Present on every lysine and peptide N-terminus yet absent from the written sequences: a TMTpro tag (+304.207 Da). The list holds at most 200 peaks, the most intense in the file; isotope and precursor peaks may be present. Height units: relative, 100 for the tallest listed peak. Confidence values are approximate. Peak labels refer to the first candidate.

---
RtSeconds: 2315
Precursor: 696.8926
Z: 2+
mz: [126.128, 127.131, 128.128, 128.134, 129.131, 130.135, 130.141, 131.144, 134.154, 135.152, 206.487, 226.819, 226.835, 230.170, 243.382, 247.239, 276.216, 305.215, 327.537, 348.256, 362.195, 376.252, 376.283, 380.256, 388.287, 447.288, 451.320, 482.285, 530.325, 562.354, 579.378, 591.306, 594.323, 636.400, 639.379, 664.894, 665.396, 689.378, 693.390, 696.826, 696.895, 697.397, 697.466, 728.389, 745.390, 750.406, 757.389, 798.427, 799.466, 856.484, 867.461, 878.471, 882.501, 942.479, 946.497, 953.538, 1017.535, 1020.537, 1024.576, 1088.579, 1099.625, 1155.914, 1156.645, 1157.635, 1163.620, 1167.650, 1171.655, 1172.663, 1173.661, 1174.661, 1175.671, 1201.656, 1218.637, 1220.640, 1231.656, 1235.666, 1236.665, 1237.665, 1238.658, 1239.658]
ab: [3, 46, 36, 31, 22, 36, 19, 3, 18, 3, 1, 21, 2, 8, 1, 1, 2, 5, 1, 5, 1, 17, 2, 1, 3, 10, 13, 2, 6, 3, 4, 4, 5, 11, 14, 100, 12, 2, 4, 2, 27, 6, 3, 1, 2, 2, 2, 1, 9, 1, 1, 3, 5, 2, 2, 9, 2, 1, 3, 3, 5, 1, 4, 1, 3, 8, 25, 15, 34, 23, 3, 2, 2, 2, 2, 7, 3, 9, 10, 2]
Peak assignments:
reporter ion 126.128
reporter ion 127.131
reporter ion 128.128
reporter ion 128.134
reporter ion 129.131
reporter ion 130.135
reporter ion 130.141
reporter ion 131.144
reporter ion 134.154
reporter ion 135.152
tag ion 305.215
a1 348.256
b1 376.252
b2 447.288
y1 451.320
b3-CH4SO 530.325
y2-NH3 562.354
y2 579.378
b3 594.323
y3 636.400
precursor-CH4SO(2+) 664.894
precursor-CH4SO(2+) isotope 665.396
b4-CH4SO 693.390
precursor(2+) 696.895
precursor(2+) isotope 697.397
b5-CH4SO 750.406
b4 757.389
y4 799.466
b6-CH4SO 878.471
y5-CH4SO 882.501
y5 946.497
y6-CH4SO 953.538
y6 1017.535
Interpretation: AAM[Oxidation]YGQK
Estimated confidence: almost certain
Modifications: oxidation on M3
Chemical formula: C49[13C]14H103N11[15N]4O17S
Measured neutral mass: 1391.771 Da
Residues whose order the peaks leave open: none

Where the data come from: The proteins were cleaved with trypsin. The mass spectrometer used for acquisition was Orbitrap Fusion Lumos.